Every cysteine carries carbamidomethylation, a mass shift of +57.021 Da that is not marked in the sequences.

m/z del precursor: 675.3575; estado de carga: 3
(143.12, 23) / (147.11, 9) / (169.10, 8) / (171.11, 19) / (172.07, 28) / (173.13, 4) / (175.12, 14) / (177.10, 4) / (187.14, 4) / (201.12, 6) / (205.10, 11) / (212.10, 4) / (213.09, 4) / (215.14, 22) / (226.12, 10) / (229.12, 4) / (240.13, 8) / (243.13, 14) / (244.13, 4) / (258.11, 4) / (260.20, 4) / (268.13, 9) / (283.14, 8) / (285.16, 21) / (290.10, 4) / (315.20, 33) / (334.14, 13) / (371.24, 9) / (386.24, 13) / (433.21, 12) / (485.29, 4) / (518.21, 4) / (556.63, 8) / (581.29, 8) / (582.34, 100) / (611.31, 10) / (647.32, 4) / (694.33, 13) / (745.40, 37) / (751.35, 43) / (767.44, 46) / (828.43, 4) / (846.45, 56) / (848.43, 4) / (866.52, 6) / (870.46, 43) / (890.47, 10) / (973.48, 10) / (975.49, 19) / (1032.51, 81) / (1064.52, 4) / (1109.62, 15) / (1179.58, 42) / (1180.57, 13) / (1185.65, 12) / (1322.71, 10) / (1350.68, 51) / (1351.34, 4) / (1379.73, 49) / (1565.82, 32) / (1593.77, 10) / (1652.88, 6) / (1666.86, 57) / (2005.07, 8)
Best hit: NGISSDVEIDKVPNAVAPAK
Reliability: 90%
Formula: C87H146N24O31
Precursor mass error: -3.9 ppm
Intensity explained: 27%
Bonds covered: 9 of 19
Protein: Dolichyl-phosphate-mannose--protein mannosyltransferase (SMACR_08483, A0A8S8ZXY6)
Residues: 26-45
Precursor neutral mass: 2023.051 Da
Interpreted peaks: y1 (147.11); y3 (315.20); y4 (386.24); y8 (767.44); y9 (866.52); y11 (1109.62); y16 (1652.88); y17 2+ (870.46); b2 (172.07); b3 (285.16); y2-NH3 (201.12); b3-NH3 (268.13); b17-H2O 2+ (846.45); APA internal (240.13); PNA internal (283.14); SSD internal (290.10)

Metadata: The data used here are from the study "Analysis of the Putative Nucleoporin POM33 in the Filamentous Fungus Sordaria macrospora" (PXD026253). The material is from Sordaria macrospora. Recorded for this sample: material: mycelium; medium: biomalt maize medium (BMM), liquid; time: 3 days growth; extract: anti-TagRFP-T pulldown, in-gel tryptic digest. For digestion, trypsin was used. Spectrometer: Q Exactive HF. Multiply charged fragments may be listed at their singly charged m/z, since the data were charge-deconvoluted.